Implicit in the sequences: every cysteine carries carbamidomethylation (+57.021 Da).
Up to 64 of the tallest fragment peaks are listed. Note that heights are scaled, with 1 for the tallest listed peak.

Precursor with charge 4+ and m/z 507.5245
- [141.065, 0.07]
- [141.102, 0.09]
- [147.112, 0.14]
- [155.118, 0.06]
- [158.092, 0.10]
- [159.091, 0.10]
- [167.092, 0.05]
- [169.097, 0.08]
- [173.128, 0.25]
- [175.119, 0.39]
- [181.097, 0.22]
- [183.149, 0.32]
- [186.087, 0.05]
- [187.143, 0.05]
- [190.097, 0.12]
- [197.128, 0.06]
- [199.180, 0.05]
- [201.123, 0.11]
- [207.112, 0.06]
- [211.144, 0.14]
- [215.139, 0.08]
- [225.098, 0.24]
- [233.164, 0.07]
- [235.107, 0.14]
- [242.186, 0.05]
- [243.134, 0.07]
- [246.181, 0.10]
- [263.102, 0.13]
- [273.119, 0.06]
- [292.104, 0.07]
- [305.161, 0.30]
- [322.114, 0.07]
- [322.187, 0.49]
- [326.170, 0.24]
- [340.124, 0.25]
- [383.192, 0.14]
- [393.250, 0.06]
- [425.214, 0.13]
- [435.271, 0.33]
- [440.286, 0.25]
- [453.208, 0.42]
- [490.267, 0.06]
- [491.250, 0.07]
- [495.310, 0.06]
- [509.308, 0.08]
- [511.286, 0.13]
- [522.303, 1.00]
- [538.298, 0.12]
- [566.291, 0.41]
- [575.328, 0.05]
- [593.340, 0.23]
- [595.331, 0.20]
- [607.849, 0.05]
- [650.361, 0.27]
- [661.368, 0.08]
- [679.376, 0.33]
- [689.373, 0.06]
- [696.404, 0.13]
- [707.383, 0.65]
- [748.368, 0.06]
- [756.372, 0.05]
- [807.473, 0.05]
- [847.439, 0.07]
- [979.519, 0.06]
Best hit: HSDIILKPLDGMGGASIFR (99%)
Modified residues: none; Elemental formula: C90H147N25O26S; Precursor mass error: +0.9 ppm; Intensity explained: 72%; Bonds covered: 15 of 18; From protein: Glutathione synthetase (gshB, P58578); Residues: 154-172; Species: Escherichia coli; Precursor neutral mass: 2026.069 Da; Residues whose order the peaks leave open: H1-S2, P8-L9, D10-G11
Assignments: {"522.303": "y4+", "707.383": "y7+", "322.187": "y2+", "453.208": "b4+", "566.291": "b5+", "175.119": "y1+", "679.376": "b6+", "435.271": "y3+", "183.149": "internal PL-CO", "305.161": "y2-NH3+", "650.361": "y6+", "340.124": "b3+", "173.128": "internal SI-CO", "225.098": "b2+", "326.170": "internal PLD", "593.340": "y5+", "595.331": "b11++", "383.192": "internal PLDG", "211.144": "internal PL", "425.214": "a4+", "538.298": "a5+", "201.123": "internal SI", "158.092": "y1-NH3+", "661.368": "b6-H2O+", "509.308": "b9++", "322.114": "b3-H2O+", "273.119": "internal GGAS", "186.087": "internal GGA", "807.473": "b7+", "242.186": "internal LK", "575.328": "y5-H2O+"}

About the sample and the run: Derived from Escherichia coli. The digest was prepared with trypsin. Instrument: Q Exactive (fragmentation by HCD).